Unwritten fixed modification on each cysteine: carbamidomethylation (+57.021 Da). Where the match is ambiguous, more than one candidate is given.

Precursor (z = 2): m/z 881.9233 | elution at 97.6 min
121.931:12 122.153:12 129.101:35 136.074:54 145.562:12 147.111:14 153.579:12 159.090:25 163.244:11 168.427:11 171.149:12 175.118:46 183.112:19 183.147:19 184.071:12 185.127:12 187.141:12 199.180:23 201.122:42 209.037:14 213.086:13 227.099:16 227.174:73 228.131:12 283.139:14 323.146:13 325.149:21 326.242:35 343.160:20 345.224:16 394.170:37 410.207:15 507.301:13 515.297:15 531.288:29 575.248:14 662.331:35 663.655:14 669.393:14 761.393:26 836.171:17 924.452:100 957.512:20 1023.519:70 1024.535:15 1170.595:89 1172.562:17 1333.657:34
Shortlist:
1. EVNSYFVYVMGEVAR: 0.99
Calculated mass: 1761.8396 Da
Matched intensity: 50%
Bonds covered: 10 of 14
Protein: Uncharacterized protein (NITMOv2_3415, A0A0K2GGR2)
Observed mass: 1761.832 Da
Residues whose order the peaks leave open: E1-N3, G11-E12, V13-A14
Annotation: 136.07 = Y immonium; 175.12 = y1; 201.12 = a2; 325.15 = b3-H2O; 343.16 = b3; 345.22 = y3; 410.21 = internal YFV; 531.29 = y5; 575.25 = b5-H2O; 662.33 = y6; 761.39 = y7; 924.45 = y8; 1023.52 = y9; 1170.60 = y10; 1333.66 = y11

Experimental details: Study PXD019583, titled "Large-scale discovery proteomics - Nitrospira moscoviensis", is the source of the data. Sample organism: Nitrospira moscoviensis. Enzyme used for proteolysis: trypsin. Data acquired on Q Exactive.